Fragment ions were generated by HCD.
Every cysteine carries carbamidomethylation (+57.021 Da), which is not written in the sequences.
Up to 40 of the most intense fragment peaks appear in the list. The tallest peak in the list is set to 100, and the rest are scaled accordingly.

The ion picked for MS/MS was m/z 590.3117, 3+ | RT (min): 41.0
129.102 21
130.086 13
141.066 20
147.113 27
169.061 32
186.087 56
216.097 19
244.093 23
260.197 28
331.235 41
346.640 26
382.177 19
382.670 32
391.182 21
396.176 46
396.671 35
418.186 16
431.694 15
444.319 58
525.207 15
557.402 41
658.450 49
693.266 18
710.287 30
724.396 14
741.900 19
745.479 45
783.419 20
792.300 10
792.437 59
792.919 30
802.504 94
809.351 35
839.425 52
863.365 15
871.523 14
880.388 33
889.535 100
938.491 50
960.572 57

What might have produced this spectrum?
{"ANTGNHDVASGSTILALK": "99%"}

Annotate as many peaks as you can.
y1-18: 129.102
y1-17: 130.086
y1: 147.113
b2-17: 169.061
b2: 186.087
internal-NT: 216.097
y2: 260.197
y3: 331.235
b7-18^2: 346.640
b8-18^2: 396.176
b8-17^2: 396.671
b9-18^2: 431.694
y4: 444.319
y5: 557.402
y6: 658.450
b7: 710.287
y15^2: 741.900
y7: 745.479
y16-18^2: 783.419
y8: 802.504
b8: 809.351
b9-17: 863.365
y9-18: 871.523
b9: 880.388
y9: 889.535
y10: 960.572

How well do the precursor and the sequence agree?
Using the theoretical m/z of 590.3111, one obtains an error of +1.0 ppm.

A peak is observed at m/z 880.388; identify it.
The peak at m/z 880.388 is assigned to b9, which represents the first 9 residues (ANTGNHDVA), charge 1+.